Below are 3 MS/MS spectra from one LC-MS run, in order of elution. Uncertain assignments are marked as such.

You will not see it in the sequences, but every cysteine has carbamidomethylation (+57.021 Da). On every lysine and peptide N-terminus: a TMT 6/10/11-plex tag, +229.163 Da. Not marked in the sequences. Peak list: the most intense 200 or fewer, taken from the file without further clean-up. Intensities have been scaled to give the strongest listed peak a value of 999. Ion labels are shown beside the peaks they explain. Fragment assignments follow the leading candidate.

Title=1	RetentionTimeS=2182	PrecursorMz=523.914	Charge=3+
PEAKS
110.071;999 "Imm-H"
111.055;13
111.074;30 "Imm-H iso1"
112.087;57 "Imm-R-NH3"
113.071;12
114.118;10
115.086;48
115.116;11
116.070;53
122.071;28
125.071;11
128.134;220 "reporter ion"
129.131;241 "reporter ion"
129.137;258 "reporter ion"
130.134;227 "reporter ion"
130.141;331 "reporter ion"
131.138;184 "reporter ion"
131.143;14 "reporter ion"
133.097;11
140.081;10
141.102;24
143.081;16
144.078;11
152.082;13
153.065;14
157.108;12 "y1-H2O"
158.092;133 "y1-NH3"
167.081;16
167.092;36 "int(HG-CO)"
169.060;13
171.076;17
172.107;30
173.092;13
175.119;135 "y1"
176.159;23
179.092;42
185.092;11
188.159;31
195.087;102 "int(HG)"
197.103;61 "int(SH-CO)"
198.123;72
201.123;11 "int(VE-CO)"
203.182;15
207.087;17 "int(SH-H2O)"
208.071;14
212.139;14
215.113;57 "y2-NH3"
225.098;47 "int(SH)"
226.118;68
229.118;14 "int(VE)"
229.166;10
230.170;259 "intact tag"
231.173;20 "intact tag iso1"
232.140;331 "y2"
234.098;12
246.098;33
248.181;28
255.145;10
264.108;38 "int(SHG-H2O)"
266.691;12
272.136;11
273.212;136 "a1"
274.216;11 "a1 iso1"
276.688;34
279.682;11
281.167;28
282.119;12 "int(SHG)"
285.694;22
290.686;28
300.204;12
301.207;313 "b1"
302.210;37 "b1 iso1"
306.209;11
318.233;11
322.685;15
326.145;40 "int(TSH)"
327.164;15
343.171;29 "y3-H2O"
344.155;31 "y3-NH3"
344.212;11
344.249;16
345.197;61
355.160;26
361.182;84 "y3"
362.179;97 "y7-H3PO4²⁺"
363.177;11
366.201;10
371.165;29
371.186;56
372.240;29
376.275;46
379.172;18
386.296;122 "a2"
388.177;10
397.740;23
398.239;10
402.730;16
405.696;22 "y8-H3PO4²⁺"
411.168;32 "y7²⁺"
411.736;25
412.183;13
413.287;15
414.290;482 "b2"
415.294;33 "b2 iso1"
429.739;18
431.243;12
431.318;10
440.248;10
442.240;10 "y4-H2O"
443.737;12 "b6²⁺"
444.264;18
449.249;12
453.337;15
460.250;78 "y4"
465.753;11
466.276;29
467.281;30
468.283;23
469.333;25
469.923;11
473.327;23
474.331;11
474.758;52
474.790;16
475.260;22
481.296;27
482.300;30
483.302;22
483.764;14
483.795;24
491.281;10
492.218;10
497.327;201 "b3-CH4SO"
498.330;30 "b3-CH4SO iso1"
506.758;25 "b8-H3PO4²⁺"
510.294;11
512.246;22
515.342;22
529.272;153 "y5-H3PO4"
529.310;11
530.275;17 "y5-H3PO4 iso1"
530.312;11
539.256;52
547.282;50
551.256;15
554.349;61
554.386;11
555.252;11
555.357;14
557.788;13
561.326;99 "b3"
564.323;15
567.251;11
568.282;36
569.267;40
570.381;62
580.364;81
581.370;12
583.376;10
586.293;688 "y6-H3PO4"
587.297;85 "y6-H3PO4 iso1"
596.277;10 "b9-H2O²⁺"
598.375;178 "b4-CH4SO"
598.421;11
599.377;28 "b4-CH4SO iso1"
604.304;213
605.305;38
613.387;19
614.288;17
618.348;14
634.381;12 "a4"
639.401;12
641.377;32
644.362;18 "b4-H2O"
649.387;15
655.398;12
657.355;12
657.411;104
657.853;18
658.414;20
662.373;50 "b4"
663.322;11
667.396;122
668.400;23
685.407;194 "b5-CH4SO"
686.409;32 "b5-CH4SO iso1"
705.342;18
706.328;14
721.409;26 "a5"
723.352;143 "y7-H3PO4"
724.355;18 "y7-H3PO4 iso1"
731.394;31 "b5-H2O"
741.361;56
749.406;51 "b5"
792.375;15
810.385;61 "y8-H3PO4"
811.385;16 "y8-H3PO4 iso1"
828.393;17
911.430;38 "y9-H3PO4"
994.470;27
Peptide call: ALM(+15.99)TSHGS(+79.97)VEGR (good, 90%) / ALM(+15.99)TS(+79.97)HGSVEGR (speculative, 5%)
Mods: oxidation on M3 and phosphorylation on S8 | Bond coverage: 10 of 11 | Taxon: Homo sapiens | Observed mass: 1568.720 Da

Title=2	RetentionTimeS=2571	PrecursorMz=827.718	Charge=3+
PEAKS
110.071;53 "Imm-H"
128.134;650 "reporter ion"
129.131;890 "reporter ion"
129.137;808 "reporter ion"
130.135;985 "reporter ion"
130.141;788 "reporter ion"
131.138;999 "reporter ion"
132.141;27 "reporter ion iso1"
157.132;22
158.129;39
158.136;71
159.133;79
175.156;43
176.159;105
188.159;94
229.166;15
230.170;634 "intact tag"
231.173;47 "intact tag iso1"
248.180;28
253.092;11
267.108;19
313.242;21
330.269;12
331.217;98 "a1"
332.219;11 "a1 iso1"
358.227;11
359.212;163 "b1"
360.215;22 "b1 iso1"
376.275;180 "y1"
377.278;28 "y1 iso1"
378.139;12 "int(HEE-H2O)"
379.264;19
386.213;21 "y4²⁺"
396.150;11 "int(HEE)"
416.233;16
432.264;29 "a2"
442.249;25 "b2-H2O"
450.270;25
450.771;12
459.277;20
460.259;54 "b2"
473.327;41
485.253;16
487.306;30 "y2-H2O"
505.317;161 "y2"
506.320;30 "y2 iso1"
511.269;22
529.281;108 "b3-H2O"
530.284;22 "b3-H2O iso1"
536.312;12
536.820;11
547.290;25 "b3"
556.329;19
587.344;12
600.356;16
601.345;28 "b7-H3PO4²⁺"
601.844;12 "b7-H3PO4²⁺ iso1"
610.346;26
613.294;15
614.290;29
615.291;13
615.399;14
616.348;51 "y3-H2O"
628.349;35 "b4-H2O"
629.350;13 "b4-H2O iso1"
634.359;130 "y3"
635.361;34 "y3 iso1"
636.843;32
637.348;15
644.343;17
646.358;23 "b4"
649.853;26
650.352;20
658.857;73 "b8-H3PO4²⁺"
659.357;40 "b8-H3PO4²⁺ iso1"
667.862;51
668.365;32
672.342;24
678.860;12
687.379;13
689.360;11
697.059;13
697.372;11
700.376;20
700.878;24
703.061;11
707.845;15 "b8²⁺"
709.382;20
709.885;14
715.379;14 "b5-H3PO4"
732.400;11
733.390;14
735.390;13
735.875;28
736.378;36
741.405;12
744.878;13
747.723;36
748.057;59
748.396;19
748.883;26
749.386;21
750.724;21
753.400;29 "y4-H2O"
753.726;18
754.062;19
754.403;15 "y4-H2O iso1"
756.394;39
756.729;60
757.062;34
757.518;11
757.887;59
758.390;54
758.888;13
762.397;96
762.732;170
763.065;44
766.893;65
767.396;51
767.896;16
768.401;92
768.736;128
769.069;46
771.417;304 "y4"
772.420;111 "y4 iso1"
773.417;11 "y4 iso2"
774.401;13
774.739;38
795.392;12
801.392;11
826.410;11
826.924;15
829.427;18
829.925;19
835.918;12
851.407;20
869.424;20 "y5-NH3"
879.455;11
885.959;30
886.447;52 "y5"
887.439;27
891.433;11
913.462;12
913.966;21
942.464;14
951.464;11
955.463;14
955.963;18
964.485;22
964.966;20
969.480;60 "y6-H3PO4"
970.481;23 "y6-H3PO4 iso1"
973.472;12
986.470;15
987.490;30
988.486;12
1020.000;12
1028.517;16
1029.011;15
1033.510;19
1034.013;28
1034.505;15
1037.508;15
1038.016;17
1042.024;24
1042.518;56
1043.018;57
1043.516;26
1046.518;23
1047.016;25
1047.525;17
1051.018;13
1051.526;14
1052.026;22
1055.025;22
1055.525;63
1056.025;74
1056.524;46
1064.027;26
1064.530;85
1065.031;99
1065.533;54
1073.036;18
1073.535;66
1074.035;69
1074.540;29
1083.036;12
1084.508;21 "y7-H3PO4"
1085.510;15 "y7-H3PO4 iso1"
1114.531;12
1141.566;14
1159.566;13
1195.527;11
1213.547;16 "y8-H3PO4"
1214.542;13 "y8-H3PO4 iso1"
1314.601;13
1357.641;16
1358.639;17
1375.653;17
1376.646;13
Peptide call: ETSVS(+79.97)KEDT(+79.97)DHEEK (good, 90%) / ETS(+79.97)VSKEDT(+79.97)DHEEK (speculative, 5%)
Mods: phosphorylation on S5 and phosphorylation on T9 | Bond coverage: 10 of 13 | Taxon: Homo sapiens | Observed mass: 2480.132 Da

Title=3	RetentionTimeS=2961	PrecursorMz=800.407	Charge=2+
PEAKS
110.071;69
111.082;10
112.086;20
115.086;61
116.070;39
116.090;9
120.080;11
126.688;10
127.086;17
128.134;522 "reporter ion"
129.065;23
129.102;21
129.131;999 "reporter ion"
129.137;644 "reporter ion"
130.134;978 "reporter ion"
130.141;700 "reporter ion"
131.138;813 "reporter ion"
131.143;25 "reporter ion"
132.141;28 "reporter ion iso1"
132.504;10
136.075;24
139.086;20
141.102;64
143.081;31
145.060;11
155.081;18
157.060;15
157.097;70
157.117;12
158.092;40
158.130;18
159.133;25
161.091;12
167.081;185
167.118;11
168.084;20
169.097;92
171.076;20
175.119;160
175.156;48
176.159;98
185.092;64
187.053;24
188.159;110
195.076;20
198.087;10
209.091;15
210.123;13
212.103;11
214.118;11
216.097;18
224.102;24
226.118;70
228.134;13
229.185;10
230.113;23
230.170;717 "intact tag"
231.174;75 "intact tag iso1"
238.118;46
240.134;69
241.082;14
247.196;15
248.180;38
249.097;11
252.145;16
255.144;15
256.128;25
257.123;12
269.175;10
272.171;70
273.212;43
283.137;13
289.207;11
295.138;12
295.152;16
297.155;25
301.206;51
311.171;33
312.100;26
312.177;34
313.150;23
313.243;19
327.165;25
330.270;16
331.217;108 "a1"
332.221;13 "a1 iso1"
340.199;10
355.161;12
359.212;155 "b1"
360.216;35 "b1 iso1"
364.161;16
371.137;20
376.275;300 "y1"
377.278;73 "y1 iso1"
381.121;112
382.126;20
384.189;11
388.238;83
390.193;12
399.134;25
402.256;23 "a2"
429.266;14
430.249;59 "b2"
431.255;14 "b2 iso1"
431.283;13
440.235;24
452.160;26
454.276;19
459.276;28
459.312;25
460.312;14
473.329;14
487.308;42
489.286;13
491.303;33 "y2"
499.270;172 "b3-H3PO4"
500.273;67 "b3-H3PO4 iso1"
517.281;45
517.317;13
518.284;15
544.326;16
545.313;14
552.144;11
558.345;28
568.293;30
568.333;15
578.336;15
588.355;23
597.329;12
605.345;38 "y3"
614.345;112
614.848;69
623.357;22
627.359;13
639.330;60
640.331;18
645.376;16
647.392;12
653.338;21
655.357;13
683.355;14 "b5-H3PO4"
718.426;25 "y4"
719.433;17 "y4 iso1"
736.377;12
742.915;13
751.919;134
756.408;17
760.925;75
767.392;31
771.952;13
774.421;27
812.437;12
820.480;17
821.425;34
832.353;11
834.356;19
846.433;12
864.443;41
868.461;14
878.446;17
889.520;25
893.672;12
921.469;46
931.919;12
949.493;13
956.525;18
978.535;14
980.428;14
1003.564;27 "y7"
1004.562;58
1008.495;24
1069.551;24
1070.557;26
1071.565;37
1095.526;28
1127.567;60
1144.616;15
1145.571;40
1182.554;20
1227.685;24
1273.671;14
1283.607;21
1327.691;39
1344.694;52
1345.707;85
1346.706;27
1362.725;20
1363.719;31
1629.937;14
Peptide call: EAS(+79.97)PSTLNDK (tentative, 60%) / EASPS(+79.97)TLNDK (speculative, 25%) / EASPST(+79.97)LNDK (speculative, 15%)
Taxon: Homo sapiens | Observed mass: 1598.799 Da

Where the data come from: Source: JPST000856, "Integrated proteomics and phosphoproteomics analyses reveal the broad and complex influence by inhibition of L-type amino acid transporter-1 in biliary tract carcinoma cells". Sampled organism(s): Homo sapiens. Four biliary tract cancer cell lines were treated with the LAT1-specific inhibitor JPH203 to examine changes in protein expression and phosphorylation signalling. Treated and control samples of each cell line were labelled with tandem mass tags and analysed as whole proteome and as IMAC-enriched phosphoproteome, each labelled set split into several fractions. Sample details: strain: KKU-100; material: biliary tract cancer cells; extract: IMAC phosphopeptide enrichment. Proteolysis: trypsin. These spectra were measured on Q Exactive.